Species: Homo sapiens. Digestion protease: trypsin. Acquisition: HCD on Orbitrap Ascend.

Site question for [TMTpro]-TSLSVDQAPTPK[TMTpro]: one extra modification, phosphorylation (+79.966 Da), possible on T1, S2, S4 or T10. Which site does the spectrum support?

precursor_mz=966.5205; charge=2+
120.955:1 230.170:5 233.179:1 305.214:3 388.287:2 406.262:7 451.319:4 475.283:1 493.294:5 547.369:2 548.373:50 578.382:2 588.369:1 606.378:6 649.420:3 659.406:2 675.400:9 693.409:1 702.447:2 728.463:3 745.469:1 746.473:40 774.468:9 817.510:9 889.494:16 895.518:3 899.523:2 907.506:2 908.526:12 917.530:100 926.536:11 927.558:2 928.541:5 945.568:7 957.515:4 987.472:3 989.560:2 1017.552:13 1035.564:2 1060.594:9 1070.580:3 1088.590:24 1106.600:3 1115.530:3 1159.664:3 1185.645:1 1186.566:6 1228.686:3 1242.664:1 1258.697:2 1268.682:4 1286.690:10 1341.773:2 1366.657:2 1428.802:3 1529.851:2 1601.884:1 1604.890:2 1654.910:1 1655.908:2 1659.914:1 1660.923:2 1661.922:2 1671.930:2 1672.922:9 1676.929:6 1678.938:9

With the modification at S4, the peptide reads [TMTpro]-TSLS[Phospho]VDQAPTPK[TMTpro]. The signal assigned to b2 at 493.294 and b3 at 606.378 is compatible with S4 and not with S2. Modification at S4 explains b1 at 406.262, b2 at 493.294 and b3 at 606.378; modification at T1 does not. Compatible with y4 at 746.473, y5 at 817.510 and y7 at 1060.594: S4. Not compatible: T10.

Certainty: 99%
Fragment ions:
305.21  cleaved tag
406.26  b1
451.32  y1
475.28  b2-H2O
493.29  b2
548.37  y2
578.38  a3
588.37  b3-H2O
606.38  b3
649.42  y3
675.40  b4-H3PO4
728.46  y4-H2O
746.47  y4
774.47  b5-H3PO4
817.51  y5
889.49  b6-H3PO4
917.53  p-H3PO4(2+)
927.56  y6-H2O
928.54  y6-NH3
945.57  y6
957.52  p-H2O(2+)
987.47  b6
1017.55  b7-H3PO4
1060.59  y7
1088.59  b8-H3PO4
1115.53  b7
1159.66  y8
1185.65  b9-H3PO4
1186.57  b8
1228.69  y9-H3PO4
1286.69  b10-H3PO4
1341.77  y10-H3PO4
1366.66  b10-H2O
1428.80  y11-H3PO4